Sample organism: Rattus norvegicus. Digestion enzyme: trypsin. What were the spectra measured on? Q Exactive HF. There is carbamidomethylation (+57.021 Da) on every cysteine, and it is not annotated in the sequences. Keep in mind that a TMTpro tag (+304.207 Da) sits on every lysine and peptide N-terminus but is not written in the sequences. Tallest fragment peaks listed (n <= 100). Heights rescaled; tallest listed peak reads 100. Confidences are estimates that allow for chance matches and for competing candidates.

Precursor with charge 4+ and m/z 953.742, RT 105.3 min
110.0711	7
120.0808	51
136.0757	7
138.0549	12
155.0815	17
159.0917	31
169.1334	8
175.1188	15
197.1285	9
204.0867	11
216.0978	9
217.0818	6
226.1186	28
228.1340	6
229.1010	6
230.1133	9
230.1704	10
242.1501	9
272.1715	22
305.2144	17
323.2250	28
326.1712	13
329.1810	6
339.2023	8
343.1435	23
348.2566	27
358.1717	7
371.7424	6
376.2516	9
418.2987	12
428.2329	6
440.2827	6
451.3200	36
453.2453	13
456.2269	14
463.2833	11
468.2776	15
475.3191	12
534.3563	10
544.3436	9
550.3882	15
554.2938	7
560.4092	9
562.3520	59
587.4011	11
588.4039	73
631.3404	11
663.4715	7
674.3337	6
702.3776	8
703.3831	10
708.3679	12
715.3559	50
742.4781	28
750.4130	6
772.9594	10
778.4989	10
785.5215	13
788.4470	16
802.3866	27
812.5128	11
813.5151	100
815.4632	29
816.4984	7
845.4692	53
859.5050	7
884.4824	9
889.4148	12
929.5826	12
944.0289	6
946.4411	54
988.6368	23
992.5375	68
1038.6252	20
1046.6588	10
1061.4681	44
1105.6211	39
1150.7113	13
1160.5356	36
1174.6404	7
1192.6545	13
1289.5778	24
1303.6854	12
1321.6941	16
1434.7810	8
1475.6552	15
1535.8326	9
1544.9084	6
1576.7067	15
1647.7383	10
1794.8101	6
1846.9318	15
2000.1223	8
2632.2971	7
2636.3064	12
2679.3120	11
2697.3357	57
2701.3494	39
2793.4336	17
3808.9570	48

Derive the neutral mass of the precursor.
Applying (m/z − 1.00728) × 4 yields 3810.939 Da.

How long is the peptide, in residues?
Residues: 34.

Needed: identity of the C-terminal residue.
Arginine, R.

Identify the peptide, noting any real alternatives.
* LGLPGAPGALNTPVPMNLFATWEVDGSSPSCVPR	confident, 99%

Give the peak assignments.
175.12 is y1, 272.17 is y2, 715.36 is y6, 802.39 is y7, 889.41 is y8, 946.44 is y9, 1061.47 is y10, 1160.54 is y11, 1289.58 is y12, 1475.66 is y13, 1576.71 is y14, 1647.74 is y15, 1794.81 is y16, 418.30 is b1, 475.32 is b2, 588.40 is b3, 742.48 is b5, 813.52 is b6, 1038.63 is b9, 1544.91 is b14-H2O, 2000.12 is b18-H2O, 560.41 is a3, 785.52 is a6, 226.12 is PGA internal, 242.15 is GAL internal, 329.18 is LNT internal, 339.20 is LPGA internal, 343.14 is PMN internal, 453.25 is PGALN internal, 456.23 is PMNL internal, 554.29 is PGALNT internal, 674.33 is PMNLFA internal, 120.08 is imm F, 159.09 is imm W, 305.21 is cleaved tag

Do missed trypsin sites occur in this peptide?
None were missed.

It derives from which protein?
Phosphofurin acidic cluster sorting protein 2 (Pacs2, D3ZJG4), residues 7 to 40.

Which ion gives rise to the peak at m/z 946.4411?
mz=946.4411; ion=y9; description=the last 9 residues (GSSPSCVPR), charge 1+

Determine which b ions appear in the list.
b1, b2, b3, b5, b6 and b9.